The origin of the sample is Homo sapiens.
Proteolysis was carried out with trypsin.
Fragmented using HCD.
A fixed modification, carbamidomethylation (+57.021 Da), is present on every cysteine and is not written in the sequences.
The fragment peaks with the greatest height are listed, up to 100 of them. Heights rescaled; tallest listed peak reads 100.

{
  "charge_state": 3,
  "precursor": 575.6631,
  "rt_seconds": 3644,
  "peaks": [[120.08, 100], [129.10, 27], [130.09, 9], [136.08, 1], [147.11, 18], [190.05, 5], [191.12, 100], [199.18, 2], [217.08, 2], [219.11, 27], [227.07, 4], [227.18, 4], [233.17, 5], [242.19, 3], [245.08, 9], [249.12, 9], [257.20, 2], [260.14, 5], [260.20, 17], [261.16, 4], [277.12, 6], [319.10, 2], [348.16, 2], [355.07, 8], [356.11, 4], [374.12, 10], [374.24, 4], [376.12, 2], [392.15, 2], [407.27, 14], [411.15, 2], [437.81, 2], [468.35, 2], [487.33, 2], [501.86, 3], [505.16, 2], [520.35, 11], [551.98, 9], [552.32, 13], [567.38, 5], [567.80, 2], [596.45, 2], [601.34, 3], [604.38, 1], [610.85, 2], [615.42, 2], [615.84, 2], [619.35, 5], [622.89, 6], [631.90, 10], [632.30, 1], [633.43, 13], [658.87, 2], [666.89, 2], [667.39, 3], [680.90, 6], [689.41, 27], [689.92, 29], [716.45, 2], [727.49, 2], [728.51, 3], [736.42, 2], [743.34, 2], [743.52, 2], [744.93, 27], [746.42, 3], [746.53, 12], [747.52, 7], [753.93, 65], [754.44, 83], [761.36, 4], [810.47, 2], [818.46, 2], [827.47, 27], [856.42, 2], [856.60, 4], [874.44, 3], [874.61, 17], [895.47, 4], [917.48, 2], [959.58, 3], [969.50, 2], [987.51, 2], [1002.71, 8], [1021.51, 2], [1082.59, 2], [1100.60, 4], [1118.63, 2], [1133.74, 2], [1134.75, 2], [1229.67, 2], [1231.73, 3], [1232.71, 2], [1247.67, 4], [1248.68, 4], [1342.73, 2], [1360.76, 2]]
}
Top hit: AFEDEMKKLLLFLK
Probability correct: 99%
Mods: none
Molecular formula: C82H133N17O21S
Theoretical neutral mass: 1723.9583 Da
Cleavages seen: 12 of 13
Source protein: eIF5-mimic protein 1 (BZW2, Q9Y6E2)
Position in protein: 128-141
Organism: Homo sapiens
Neutral mass: 1723.967 Da
Stretches of unproven order: K8-L9
Fragment matches: 120.08: imm. F | 129.10: y1-H2O | 130.09: y1-NH3 | 147.11: y1 | 191.12: a2 | 199.18: int. LL-CO | 217.08: int. ED-CO | 219.11: b2 | 227.07: int. ED-H2O | 227.18: int. LL | 233.17: int. LF-CO | 242.19: y2-H2O | 245.08: int. ED | 249.12: int. FE-CO | 257.20: int. KK | 260.14: int. MK | 260.20: y2 | 261.16: int. LF | 277.12: int. FE | 348.16: b3 | 356.11: int. EDE-H2O | 374.12: int. EDE | 374.24: int. LLF | 376.12: int. DEM | 392.15: int. FED | 407.27: y3 | 437.81: y7(2+) | 468.35: int. KLLL | 487.33: int. LLLF | 501.86: y8(2+) | 505.16: int. EDEM | 520.35: y4 | 551.98: y13(3+) | 552.32: y13(3+) isotope | 567.38: y9(2+) | 622.89: y10-H2O(2+) | 631.90: y10(2+) | 633.43: y5 | 680.90: y11-NH3(2+) | 689.41: y11(2+) | 689.92: y11(2+) isotope | 744.93: y12-H2O(2+) | 753.93: y12(2+) | 754.44: y12(2+) isotope | 818.46: y13-H2O(2+) | 827.47: y13(2+) | 874.61: y7 | 1002.71: y8